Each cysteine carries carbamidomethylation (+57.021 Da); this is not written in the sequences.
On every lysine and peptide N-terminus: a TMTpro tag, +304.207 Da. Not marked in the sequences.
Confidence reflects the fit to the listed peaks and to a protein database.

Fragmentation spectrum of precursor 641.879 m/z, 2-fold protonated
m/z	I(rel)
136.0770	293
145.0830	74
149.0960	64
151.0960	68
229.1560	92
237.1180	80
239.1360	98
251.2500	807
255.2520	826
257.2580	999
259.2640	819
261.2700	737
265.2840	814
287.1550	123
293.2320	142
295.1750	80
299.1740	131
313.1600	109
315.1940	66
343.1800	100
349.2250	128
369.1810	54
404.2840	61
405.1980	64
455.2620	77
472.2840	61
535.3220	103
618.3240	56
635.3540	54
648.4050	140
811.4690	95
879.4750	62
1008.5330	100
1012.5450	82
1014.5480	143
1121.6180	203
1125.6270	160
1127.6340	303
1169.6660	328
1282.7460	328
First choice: VMLYPSRI
Assignment confidence: fairly high
PTMs: only the fixed ones | Molecular formula: C53[13C]7H100N12[15N]2O14S | Backbone bonds with an ion: 4 of 7 | Order taken from the database: P5-I8
Assigned peaks: imm Y at 136.0770; b1 at 404.2840; y4-NH3 at 455.2620; y4 at 472.2840; b2 at 535.3220; y5-NH3 at 618.3240; y5 at 635.3540; b3 at 648.4050; b4 at 811.4690; y7 at 879.4750; precursor at 1282.7460

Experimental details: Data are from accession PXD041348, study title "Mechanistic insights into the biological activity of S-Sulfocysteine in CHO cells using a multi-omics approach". Species of origin: Cricetulus griseus. The proteins were cleaved with trypsin. The measurements were made on timsTOF Pro.